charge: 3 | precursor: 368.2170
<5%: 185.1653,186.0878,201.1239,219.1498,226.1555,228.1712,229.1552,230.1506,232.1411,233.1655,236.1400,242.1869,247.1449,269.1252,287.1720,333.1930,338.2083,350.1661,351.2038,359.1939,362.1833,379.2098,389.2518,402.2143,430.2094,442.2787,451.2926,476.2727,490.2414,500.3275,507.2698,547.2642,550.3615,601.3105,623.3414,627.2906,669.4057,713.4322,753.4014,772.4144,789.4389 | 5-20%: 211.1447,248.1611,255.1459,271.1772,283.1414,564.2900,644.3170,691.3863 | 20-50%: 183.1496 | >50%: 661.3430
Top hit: TVIKPGQFGR, probability 99%
PTMs: none; Calculated monoisotopic mass: 1101.6295 Da; Precursor mass error: -0.3 ppm; Intensity explained: 50%; Bonds covered: 7 of 9; Protein match: DNA-directed RNA polymerase I subunit RPA49 (RPA49, Q01080); Position in protein: 303-312; Taxon: Saccharomyces cerevisiae; Measured neutral mass: 1101.629 Da; Order not fixed by the main ion series: T1-V2, G9-R10
Ion assignments:
y2 232.1411
y3 379.2098
y4 507.2698
y5 564.2900
y6 661.3430
y7 789.4389
b2 201.1239
y3-NH3 362.1833
y4-NH3 490.2414
y5-NH3 547.2642
y6-NH3 644.3170
y7-NH3 772.4144
int(GQ) 186.0878
int(KP) 226.1555
int(IK) 242.1869
int(PGQ) 283.1414
int(PGQF) 430.2094

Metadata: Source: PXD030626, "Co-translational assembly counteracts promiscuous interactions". The sample is from Saccharomyces cerevisiae. The sample: material: affinity pull-down eluate. Digestion was done with trypsin. Acquisition was done on Orbitrap Fusion Lumos. These are deconvoluted peaks, so an ion of higher charge, the precursor included, can appear at its 1+ m/z.